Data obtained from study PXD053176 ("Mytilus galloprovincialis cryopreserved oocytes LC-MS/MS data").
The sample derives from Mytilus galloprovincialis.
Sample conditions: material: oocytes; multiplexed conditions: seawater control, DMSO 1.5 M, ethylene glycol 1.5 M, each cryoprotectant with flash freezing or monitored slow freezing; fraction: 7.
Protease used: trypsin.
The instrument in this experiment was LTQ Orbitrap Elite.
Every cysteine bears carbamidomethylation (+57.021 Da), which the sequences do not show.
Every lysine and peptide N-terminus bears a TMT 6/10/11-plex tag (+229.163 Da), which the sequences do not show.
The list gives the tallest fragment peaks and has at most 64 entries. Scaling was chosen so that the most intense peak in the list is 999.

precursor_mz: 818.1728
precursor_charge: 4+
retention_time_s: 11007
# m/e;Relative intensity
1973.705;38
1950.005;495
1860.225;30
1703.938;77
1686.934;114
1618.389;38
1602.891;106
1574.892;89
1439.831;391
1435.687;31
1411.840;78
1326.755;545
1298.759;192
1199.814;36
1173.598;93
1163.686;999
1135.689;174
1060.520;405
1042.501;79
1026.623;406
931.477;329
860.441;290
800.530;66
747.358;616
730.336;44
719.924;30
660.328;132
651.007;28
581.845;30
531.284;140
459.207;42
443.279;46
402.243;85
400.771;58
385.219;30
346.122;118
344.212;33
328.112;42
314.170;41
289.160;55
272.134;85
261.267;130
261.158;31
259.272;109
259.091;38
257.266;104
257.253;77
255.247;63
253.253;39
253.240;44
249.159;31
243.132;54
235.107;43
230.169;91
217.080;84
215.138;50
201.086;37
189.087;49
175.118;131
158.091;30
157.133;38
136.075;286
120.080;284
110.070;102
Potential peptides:
1. NVKPEHYLYTMDFLEAISEELNR (confident)
Molecular formula: C142[13C]8H231N33[15N]2O44S
Theoretical neutral mass: 3268.6844 Da
Error: -6.8 ppm
Measured neutral mass: 3268.662 Da
Residues whose order the peaks leave open: P4-E5
What each peak is:
* 110.070 = imm(H)
* 120.080 = imm(F)
* 136.075 = imm(Y)
* 158.091 = y1-NH3
* 175.118 = y1
* 189.087 = internal-SE-CO
* 201.086 = internal-EA
* 215.138 = internal-LE-CO
* 217.080 = internal-SE
* 230.169 = tag ion
* 243.132 = internal-LE
* 259.091 = internal-EE
* 261.158 = internal-FL
* 272.134 = y2-NH3
* 289.160 = y2
* 314.170 = internal-LEA
* 328.112 = internal-SEE-H2O
* 344.212 = b1
* 346.122 = internal-SEE
* 385.219 = y3-NH3
* 400.771 = b3++
* 402.243 = y3
* 443.279 = b2
* 459.207 = internal-ISEE
* 531.284 = y4
* 660.328 = y5
* 730.336 = y6-NH3
* 747.358 = y6
* 800.530 = b3
* 860.441 = y7
* 931.477 = y8
* 1026.623 = b5
* 1042.501 = y9-H2O
* 1060.520 = y9
* 1135.689 = a6
* 1163.686 = b6
* 1173.598 = y10
* 1298.759 = a7
* 1326.755 = b7
* 1411.840 = a8
* 1435.687 = y12
* 1439.831 = b8
* 1574.892 = a9
* 1602.891 = b9
* 1703.938 = b10
* 1950.005 = b12